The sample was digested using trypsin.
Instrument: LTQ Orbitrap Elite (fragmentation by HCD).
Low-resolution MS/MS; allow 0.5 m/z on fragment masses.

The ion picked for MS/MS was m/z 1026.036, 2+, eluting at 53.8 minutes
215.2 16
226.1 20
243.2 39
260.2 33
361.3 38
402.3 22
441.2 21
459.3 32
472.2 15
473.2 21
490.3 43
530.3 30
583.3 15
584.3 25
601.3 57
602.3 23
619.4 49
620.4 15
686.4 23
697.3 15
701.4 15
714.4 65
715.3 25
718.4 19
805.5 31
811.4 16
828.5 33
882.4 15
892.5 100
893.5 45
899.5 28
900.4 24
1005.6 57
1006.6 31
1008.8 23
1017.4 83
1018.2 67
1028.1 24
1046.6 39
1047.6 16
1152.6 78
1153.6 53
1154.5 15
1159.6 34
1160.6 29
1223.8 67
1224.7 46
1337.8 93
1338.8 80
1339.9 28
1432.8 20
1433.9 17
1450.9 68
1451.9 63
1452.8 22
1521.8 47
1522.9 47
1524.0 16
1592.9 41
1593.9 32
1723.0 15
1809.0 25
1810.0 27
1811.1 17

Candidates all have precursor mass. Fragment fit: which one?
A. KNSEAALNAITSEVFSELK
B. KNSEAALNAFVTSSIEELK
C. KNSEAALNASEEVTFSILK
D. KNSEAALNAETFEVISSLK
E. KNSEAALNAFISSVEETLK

Answer: E
Tally of matched b and y ions: 16 for A, 19 for B, 15 for C, 16 for D and 25 for E.

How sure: high, 99%
Annotated peaks: {"260.2": "y_2", "361.3": "y_3", "490.3": "y_4", "619.4": "y_5", "718.4": "y_6", "805.5": "y_7", "892.5": "y_8", "1005.6": "y_9", "1152.6": "y_10", "1223.8": "y_11", "1337.8": "y_12", "1450.9": "y_13", "1521.8": "y_14", "1592.9": "y_15", "1809.0": "y_17", "243.2": "b_2", "459.3": "b_4", "530.3": "b_5", "601.3": "b_6", "714.4": "b_7", "828.5": "b_8", "899.5": "b_9", "1046.6": "b_10", "1159.6": "b_11", "1432.8": "b_14", "472.2": "y_4-H2O", "701.4": "y_6-NH3", "226.1": "b_2-NH3", "441.2": "b_4-H2O", "583.3": "b_6-H2O", "584.3": "b_6-NH3", "697.3": "b_7-NH3", "811.4": "b_8-NH3", "882.4": "b_9-NH3", "215.2": "a_2", "686.4": "a_7", "1017.4": "precursor-H2O++", "620.4": "y_5 isotope", "715.3": "b_7 isotope", "893.5": "y_8 isotope", "1006.6": "y_9 isotope", "1047.6": "b_10 isotope", "1153.6": "y_10 isotope", "1160.6": "b_11 isotope", "1224.7": "y_11 isotope", "1338.8": "y_12 isotope", "1433.9": "b_14 isotope", "1451.9": "y_13 isotope", "1522.9": "y_14 isotope", "1593.9": "y_15 isotope", "1810.0": "y_17 isotope"}